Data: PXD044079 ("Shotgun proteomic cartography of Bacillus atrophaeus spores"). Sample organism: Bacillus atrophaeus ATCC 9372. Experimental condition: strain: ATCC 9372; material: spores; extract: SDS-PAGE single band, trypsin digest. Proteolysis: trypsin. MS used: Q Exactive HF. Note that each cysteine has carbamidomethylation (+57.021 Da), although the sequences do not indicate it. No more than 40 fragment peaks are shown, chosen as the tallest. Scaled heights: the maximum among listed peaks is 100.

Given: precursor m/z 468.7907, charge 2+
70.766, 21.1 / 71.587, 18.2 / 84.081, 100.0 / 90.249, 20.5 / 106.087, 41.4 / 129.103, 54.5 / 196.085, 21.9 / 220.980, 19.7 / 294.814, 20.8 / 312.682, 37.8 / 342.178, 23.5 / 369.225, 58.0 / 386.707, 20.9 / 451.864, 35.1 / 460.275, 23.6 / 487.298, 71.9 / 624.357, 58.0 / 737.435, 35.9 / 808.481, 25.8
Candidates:
1) KALHIQAR 99%
Modified residues: none | Precursor error: +0.4 ppm | Share of listed intensity explained: 58% | Cleavages seen: 4 of 7 | Protein match: FMN dependent NADH:quinone oxidoreductase (azoR, A0ABM5M1B0) | Position in protein: 140-147 | Organism: Bacillus atrophaeus | Measured neutral mass: 935.567 Da
Labelled peaks:
| m/z | ion |
|---|---|
| 84.081 | imm K-NH3 |
| 487.298 | y(4) |
| 369.225 | y(6)²⁺ |
| 624.357 | y(5) |
| 312.682 | y(5)²⁺ |
| 737.435 | y(6) |
| 808.481 | y(7) |
| 460.275 | precursor-NH3²⁺ |